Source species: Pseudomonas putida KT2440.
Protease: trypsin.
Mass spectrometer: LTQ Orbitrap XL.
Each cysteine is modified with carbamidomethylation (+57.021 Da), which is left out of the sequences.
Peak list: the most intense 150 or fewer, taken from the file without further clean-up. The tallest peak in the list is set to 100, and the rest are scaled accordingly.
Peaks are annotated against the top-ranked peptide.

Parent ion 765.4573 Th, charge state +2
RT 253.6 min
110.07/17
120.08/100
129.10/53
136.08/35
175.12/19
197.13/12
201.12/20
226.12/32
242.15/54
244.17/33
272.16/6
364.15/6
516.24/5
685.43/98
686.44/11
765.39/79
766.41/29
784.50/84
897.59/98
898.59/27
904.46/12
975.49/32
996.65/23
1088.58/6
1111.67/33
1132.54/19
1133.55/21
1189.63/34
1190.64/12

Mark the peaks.
175.12 y1 +R; 685.43 y6; 784.50 y7 +V; 897.59 y8 +L; 996.65 y9 +V; 1111.67 y10 +D; 272.16 b3 +LGT; 516.24 b5-H2O; 244.17 a3; 364.15 internal-TFD; 120.08 Imm-F; 686.44 y6 isotope; 898.59 y8 isotope

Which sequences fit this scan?
LGTFDVLVGINLLR, 99%